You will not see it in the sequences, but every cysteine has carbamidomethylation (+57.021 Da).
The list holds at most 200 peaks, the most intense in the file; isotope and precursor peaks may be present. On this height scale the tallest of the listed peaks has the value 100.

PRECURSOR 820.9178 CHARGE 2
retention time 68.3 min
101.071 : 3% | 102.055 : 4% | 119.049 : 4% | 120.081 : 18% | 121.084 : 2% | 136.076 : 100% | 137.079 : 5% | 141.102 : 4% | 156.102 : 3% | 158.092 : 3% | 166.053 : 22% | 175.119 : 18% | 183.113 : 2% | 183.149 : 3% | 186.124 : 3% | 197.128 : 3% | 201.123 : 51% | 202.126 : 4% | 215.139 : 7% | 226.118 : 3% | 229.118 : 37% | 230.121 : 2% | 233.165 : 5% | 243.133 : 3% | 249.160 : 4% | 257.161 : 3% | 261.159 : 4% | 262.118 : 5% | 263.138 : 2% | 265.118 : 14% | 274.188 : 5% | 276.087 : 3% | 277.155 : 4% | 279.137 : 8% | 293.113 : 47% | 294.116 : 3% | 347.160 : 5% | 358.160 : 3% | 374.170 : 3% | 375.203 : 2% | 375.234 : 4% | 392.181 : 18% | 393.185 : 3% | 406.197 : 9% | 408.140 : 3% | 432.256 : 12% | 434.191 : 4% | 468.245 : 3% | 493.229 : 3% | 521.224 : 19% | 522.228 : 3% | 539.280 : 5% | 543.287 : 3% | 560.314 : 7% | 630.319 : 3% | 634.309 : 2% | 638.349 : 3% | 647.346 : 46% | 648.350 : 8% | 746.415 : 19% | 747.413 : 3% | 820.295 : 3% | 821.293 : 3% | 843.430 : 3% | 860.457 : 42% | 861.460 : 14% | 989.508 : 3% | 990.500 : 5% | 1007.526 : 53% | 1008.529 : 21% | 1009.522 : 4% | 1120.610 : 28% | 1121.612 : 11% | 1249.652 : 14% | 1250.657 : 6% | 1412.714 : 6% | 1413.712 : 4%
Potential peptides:
* DIYELFNVSQGTVR, almost certain, 99%
Mods: none
Formula: C73H113N19O24
Bonds covered: 12 of 13
Source protein: SynR (synR, Q31KD0)
Residues: 27-40
Measured neutral mass: 1639.821 Da
Peak assignments:
Q immonium	101.071
E immonium	102.055
F immonium	120.081
F immonium iso1	121.084
Y immonium	136.076
Y immonium iso1	137.079
y1-NH3+	158.092
y1+	175.119
a2+	201.123
a2+ iso1	202.126
int. EL-CO	215.139
b2+	229.118
b2+ iso1	230.121
int. LF-CO	233.165
int. EL	243.133
int. IY-CO	249.160
y2-NH3+	257.161
int. LF	261.159
int. FN	262.118
int. YE-CO	265.118
y2+	274.188
int. IY	277.155
int. YE	293.113
int. YE iso1	294.116
b3-H2O+	374.170
int. LFN	375.203
y3+	375.234
b3+	392.181
b3+ iso1	393.185
int. IYE	406.197
y4+	432.256
a4+	493.229
b4+	521.224
b4+ iso1	522.228
y5-NH3+	543.287
y5+	560.314
y6-NH3+	630.319
b5+	634.309
y6+	647.346
y6+ iso1	648.350
y7+	746.415
y7+ iso1	747.413
y8-NH3+	843.430
y8+	860.457
y8+ iso1	861.460
y9-H2O+	989.508
y9-NH3+	990.500
y9+	1007.526
y9+ iso1	1008.529
y10+	1120.610
y10+ iso1	1121.612
y11+	1249.652
y11+ iso1	1250.657
y12+	1412.714
y12+ iso1	1413.712

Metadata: This sample is of Synechococcus elongatus PCC 7942 = FACHB-805 origin. Conditions of this sample: strain: PCC 7942; material: isolated thylakoid membranes; genotype: wild type; medium: BG11; treatment: growth light (40 µmol photons m-2 s-1); time: 14 days. Digested with trypsin. Measurements were performed with Q Exactive as the instrument.